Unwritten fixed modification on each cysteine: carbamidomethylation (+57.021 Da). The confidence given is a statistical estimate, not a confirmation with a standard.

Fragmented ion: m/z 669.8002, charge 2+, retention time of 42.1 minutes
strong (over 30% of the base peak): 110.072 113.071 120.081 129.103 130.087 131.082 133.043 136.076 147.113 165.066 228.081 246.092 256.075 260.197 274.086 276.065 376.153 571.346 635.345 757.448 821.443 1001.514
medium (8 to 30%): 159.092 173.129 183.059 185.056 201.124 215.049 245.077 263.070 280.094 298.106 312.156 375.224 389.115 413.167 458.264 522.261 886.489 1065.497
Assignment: [Acetyl]-ACDESVLM[Oxidation]DLK - probable
Modified residues: acetylation on the N-terminus and oxidation on M8
Monoisotopic mass: 1337.5843 Da
Bond coverage: 8 of 10
From protein: Probable ATP-dependent RNA helicase DDX41 (DDX41, Q9UJV9)
Protein positions: 539-549
Observed mass: 1337.586 Da
Fragment matches: 147.11 -> y1, 260.20 -> y2, 375.22 -> y3, 522.26 -> y4, 635.35 -> y5, 821.44 -> y7, 274.09 -> b2, 389.12 -> b3, 129.10 -> y1-H2O, 130.09 -> y1-NH3, 458.26 -> y4-CH4SO, 571.35 -> y5-CH4SO, 757.45 -> y7-CH4SO, 886.49 -> y8-CH4SO, 1001.51 -> y9-CH4SO, 256.08 -> b2-H2O, 246.09 -> a2, 376.15 -> LM[Oxidation]D internal, 133.04 -> immonium C(cam)

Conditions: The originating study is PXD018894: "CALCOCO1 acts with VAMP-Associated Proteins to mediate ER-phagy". Organism(s): Homo sapiens. Conditions of this sample: strain: Flp-In T-REx HEK293; material: cell lysate; genotype: stable expression of EGFP-CALCOCO1; treatment: bait: EGFP-CALCOCO1; extract: GFP immunoprecipitate. The peptides result from digestion with trypsin. Mass spectrometer Q Exactive, fragmentation HCD.